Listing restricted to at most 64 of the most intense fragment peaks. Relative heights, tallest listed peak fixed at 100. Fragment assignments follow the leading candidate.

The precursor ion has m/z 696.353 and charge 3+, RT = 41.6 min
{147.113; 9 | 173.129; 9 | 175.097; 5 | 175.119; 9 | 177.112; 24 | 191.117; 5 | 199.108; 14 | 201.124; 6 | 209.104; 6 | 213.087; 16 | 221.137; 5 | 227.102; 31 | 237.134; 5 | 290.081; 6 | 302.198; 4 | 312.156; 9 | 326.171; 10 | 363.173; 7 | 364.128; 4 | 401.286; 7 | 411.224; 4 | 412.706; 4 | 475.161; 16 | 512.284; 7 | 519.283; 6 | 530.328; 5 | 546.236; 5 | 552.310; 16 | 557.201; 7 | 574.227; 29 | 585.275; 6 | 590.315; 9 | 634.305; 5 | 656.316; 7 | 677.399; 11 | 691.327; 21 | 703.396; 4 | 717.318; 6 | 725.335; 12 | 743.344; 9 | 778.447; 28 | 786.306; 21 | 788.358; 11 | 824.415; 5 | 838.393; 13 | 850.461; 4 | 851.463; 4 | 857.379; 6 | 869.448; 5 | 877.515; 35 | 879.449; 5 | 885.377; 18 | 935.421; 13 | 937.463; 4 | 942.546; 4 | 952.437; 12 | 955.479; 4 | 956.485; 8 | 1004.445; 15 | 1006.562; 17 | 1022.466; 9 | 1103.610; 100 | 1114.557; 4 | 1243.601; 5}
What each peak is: 175.119 -> y1; 401.286 -> y3; 530.328 -> y4; 677.399 -> y5; 778.447 -> y6; 877.515 -> y7; 1006.562 -> y8; 1103.610 -> y9; 552.310 -> y9²⁺; 290.081 -> b2; 475.161 -> b4; 574.227 -> b5; 786.306 -> b7; 885.377 -> b8; 557.201 -> b5-NH3; 546.236 -> a5; 857.379 -> a8; 173.129 -> int VT-CO; 199.108 -> int PE-CO; 201.124 -> int VT; 213.087 -> int PD; 227.102 -> int PE; 312.156 -> int VPD; 326.171 -> int VPE; 411.224 -> int VPDV
Rank 1: C[Carbamidomethyl]EGQVPDVVPEVTFELLR
Match confidence: high
Competing matches: none
Elemental formula: C92H147N23O30S; Calculated monoisotopic mass: 2086.0405 Da; Explained intensity: 60%; Cleavages seen: 13 of 17; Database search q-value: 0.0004; Stretches of unproven order: C1-E2, G3-Q4, P6-D7
Probably co-isolated: HAFTGAASVESASGEAVHVEK (3+, m/z 695.34): 147.113 -> y1; 209.104 -> b2; 512.284 -> y4; 585.275 -> b6; 656.316 -> b7; 743.344 -> b8; 955.479 -> y9

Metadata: The sample material stems from Ursus arctos arctos. Conditions of this sample: material: blood plasma (EDTA); extract: 50K MWCO filter permeate. Digest: trypsin. Instrument: Q Exactive HF; fragmentation: HCD.